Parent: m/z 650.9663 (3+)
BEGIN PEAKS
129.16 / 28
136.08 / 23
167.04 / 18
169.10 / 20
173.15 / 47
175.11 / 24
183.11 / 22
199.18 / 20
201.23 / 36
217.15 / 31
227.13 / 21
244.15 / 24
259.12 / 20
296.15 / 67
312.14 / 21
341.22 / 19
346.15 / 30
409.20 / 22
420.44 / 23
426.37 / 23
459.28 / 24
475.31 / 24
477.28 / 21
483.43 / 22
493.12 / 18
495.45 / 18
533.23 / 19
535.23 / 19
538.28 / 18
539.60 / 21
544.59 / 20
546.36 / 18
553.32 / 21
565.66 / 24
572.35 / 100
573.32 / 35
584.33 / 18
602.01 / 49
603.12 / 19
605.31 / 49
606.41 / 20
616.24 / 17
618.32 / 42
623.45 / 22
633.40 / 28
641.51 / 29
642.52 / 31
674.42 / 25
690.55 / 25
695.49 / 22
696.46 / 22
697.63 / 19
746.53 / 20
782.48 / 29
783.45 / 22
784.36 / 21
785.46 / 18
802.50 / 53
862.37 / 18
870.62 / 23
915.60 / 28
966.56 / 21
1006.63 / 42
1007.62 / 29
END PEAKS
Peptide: ISEELTDVDS[Phospho]PLPHYR [99%]
Calculated monoisotopic mass: 1949.8772 Da; Error: -0.1 ppm; Intensity explained: 26%; Bonds covered: 5 of 15; Protein match: Ermin (ERMN, Q8TAM6); Protein's organism: Homo sapiens; Observed mass: 1949.877 Da
Marked peaks: 136.08 Y immonium; 173.15 a2; 175.11 y1; 201.23 b2; 459.28 b4; 475.31 y3; 572.35 y4 or b5; 618.32 precursor-H3PO4^3; 641.51 b12-H3PO4^2 or y11-H3PO4^2; 690.55 y11^2 or b12^2; 782.48 y6; 870.62 y15-H3PO4^2; 966.56 y8-H3PO4

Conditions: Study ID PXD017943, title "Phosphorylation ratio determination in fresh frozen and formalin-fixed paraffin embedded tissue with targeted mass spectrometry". Sample species: Homo sapiens. The sample: material: fresh frozen brain tissue; clinical group: normal brain. MS/MS acquired on Orbitrap Fusion Lumos. The fragment scans are low resolution (about ±0.5 m/z).